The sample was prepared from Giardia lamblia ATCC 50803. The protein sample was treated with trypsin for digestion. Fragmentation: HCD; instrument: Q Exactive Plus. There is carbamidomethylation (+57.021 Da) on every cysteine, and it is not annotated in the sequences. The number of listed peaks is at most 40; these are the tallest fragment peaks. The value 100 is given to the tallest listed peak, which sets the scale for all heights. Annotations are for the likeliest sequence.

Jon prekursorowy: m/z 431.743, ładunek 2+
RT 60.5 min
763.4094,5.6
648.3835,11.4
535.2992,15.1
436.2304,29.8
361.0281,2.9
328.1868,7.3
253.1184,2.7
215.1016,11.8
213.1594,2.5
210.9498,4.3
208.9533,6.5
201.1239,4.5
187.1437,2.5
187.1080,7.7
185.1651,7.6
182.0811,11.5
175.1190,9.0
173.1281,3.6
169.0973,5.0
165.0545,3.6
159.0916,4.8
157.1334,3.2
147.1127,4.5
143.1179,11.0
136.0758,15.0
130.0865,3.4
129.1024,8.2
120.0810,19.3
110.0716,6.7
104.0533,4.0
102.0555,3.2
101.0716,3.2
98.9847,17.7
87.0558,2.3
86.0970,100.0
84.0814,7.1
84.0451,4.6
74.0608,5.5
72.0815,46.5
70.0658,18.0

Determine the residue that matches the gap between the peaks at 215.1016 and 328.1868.
A difference of 113.0852 is observed; it matches leucine or isoleucine (L/I), residue mass 113.0841.

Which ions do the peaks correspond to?
175.12 (y1); 436.23 (y4); 535.30 (y5); 648.38 (y6); 763.41 (y7); 215.10 (b2); 328.19 (b3); 187.11 (a2); 185.17 (int. LV-CO); 213.16 (int. LV); 72.08 (immonium V); 86.10 (immonium L/I); 120.08 (immonium F)

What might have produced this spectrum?
VDLVGFGR (confidence 99%)

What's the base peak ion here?
m/z 86.0970 is identified as immonium L/I, representing the immonium ion of leucine or isoleucine.

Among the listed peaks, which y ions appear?
y1, y4, y5, y6 and y7.